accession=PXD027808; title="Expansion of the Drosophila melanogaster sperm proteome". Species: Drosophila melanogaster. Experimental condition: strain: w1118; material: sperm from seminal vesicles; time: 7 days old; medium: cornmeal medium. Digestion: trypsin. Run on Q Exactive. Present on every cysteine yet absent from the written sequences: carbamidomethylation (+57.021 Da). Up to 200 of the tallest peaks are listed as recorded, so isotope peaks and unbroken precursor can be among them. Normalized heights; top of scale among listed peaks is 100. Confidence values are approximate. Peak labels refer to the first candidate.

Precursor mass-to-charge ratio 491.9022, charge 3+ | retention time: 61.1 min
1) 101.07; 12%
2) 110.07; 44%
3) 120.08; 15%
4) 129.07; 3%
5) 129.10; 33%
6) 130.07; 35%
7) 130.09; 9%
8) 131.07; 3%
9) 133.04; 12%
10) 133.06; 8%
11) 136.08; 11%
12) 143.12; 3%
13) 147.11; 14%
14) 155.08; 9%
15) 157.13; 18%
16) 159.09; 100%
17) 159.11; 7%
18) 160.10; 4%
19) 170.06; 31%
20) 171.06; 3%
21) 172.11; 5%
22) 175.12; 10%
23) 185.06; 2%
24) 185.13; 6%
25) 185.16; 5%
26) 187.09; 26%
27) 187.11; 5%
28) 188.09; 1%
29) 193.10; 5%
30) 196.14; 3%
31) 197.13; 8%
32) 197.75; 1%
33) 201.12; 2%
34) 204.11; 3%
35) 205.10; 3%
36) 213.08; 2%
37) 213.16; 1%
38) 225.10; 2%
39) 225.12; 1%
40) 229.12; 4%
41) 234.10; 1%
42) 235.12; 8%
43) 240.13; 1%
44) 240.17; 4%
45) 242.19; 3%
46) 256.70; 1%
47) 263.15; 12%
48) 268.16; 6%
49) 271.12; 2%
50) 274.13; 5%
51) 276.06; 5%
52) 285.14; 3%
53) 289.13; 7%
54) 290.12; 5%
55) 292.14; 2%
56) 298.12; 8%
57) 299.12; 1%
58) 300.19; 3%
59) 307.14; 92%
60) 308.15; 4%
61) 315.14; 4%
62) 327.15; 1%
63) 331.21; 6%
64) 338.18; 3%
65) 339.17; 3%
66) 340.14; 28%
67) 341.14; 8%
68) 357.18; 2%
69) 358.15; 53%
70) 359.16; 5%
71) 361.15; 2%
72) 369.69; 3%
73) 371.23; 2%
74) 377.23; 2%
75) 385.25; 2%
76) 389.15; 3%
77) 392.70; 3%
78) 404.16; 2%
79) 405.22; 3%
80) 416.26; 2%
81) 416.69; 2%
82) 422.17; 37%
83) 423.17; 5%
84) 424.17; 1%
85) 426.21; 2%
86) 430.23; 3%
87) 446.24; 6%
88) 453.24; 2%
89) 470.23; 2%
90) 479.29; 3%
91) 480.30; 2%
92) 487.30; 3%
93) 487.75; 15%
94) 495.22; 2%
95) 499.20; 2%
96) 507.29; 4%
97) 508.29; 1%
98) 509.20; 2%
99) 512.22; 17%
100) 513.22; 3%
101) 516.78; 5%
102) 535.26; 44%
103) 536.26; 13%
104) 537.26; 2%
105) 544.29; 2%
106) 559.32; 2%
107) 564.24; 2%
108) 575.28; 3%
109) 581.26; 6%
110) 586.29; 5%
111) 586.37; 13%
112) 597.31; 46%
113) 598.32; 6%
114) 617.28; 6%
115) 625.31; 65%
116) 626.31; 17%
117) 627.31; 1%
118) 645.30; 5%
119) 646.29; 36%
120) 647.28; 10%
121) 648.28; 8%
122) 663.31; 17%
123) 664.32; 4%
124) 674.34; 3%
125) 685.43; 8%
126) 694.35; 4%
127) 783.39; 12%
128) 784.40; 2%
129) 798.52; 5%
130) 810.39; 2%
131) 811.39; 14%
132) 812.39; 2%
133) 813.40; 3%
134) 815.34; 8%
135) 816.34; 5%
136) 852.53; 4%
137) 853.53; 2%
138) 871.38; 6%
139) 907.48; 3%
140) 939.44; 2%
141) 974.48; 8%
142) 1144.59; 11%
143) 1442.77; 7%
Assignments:
147.11 → y1+
307.14 → y2+
422.17 → y3+
535.26 → y4+
663.31 → y5+
358.15 → b3+
512.22 → b5+
625.31 → b6+
811.39 → b7+
939.44 → b8+
470.23 → b8++
129.10 → y1-H2O+
130.09 → y1-NH3+
289.13 → y2-H2O+
290.12 → y2-NH3+
404.16 → y3-H2O+
645.30 → y5-H2O+
416.69 → y6-NH3++
340.14 → b3-H2O+
575.28 → b10-H2O++
193.10 → a2+
597.31 → a6+
783.39 → a7+
155.08 → internal-PG
201.12 → internal-ID-CO
229.12 → internal-ID
235.12 → internal-HP
268.16 → internal-PGI
276.06 → internal-DC
292.14 → internal-HPG
315.14 → internal-WQ
357.18 → internal-QID
389.15 → internal-IDC
405.22 → internal-HPGI
101.07 → imm(Q)
110.07 → imm(H)
133.04 → imm(C(cam))
136.08 → imm(Y)
159.09 → imm(W)
160.10 → imm(W) iso1
308.15 → y2+ iso1
341.14 → b3-H2O+ iso1
359.16 → b3+ iso1
423.17 → y3+ iso1
513.22 → b5+ iso1
536.26 → y4+ iso1
537.26 → y4+ iso2
598.32 → a6+ iso1
626.31 → b6+ iso1
664.32 → y5+ iso1
784.40 → a7+ iso1
Best candidate: GYHPGIWQIDCK
Estimated probability: 99%
Calculated monoisotopic mass: 1472.6871 Da; Precursor mass error: -1.6 ppm; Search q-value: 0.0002; Observed mass: 1472.685 Da; Residues the ladder does not order: G1-H3, P4-G5
Apparently also in the isolation window: SVLVVAGALR (2+, m/z 492.81): y1+ 175.12, b2+ 187.11, b3+ 300.19, y4+ 416.26, y5+ 487.30, y6+ 586.37, y7+ 685.43, y8+ 798.52